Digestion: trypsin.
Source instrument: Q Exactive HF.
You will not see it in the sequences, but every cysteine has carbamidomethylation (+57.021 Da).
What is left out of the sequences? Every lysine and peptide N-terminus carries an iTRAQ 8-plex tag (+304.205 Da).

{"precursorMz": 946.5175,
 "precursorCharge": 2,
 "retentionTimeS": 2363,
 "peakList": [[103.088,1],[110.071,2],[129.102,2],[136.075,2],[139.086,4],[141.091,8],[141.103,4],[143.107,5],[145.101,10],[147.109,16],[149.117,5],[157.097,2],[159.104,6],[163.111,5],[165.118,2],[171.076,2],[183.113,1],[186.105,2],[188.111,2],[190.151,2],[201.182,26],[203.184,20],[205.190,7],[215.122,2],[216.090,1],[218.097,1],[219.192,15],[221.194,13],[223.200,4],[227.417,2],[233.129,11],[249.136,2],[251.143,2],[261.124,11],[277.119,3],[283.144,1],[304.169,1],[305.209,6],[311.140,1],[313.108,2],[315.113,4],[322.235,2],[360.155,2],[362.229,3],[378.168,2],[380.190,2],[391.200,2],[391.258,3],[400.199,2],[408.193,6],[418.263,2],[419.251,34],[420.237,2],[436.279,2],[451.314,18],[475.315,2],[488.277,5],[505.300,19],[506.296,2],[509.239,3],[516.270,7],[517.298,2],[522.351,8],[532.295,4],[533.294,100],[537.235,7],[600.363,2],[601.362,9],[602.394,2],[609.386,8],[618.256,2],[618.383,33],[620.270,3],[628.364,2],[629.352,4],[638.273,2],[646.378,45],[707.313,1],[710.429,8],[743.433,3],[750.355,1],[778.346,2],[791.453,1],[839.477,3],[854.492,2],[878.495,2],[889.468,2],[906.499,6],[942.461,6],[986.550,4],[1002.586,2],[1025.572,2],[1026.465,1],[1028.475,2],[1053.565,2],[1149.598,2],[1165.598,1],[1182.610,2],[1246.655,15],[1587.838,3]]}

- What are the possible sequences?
  NNIPYFETSAK
Estimated confidence: secure

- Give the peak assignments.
  136.08 immonium Y | 233.13 internal-PY-CO | 261.12 internal-PY | 277.12 internal-FE | 305.21 cleaved tag | 391.26 a1 | 408.19 internal-PYF | 419.25 b1 | 420.24 y5²⁺ | 451.31 y1 | 505.30 a2 | 516.27 b2-NH3 | 522.35 y2 | 533.29 b2 | 537.24 internal-PYFE | 609.39 y3 | 618.38 a3 | 628.36 b3-H2O | 629.35 b3-NH3 | 646.38 b3 | 710.43 y4 | 743.43 b4 | 839.48 y5 | 878.50 a5 | 889.47 b5-NH3 | 906.50 b5 | 986.55 y6 | 1025.57 a6 | 1053.57 b6 | 1149.60 y7 | 1165.60 b7-NH3 | 1182.61 b7 | 1246.66 y8

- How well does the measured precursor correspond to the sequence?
  Using the theoretical m/z of 946.5223, one obtains an error of -5.1 ppm.

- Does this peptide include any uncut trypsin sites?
  No missed sites.